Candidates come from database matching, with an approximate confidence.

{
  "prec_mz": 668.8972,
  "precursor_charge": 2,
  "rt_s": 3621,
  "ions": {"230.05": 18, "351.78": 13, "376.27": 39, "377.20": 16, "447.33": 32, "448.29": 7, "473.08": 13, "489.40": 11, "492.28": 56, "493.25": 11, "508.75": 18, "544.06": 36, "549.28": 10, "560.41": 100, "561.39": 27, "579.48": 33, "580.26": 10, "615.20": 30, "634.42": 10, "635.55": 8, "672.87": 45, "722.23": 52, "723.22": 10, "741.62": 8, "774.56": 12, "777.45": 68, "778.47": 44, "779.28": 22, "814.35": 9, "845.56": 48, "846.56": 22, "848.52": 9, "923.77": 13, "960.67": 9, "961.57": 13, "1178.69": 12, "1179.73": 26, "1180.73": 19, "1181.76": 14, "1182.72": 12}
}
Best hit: [+229.1629]-FDGLDALK[+229.1629] (prob. 99%)
Elemental formula: C56[13C]8H103N11[15N]2O17 | Calculated mass: 1335.7804 Da | Cleavages seen: 6 of 7 | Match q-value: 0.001 | Protein match: riboflavin kinase (PECAL_3P02630, A0A8J2SHG5) | Taxon: Pelagomonas calceolata
Labelled peaks: y3 560.41, b5 777.45, b2 492.28, y6 845.56, b5 M+1 778.47, y1 376.27, y3 M+1 561.39, y6 M+1 846.56, b7 961.57, y2 489.40, b2 M+1 493.25, a4 634.42, b3 549.28, y7 960.67, b6 848.52

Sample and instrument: The sample originates from Pelagomonas calceolata. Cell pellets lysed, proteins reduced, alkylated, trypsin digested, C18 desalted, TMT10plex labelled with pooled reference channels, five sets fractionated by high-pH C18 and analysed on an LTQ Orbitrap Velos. The protease here was trypsin. Data were collected with CID fragmentation on LTQ Orbitrap Velos. MS2 resolution: low (0.5 m/z tolerance).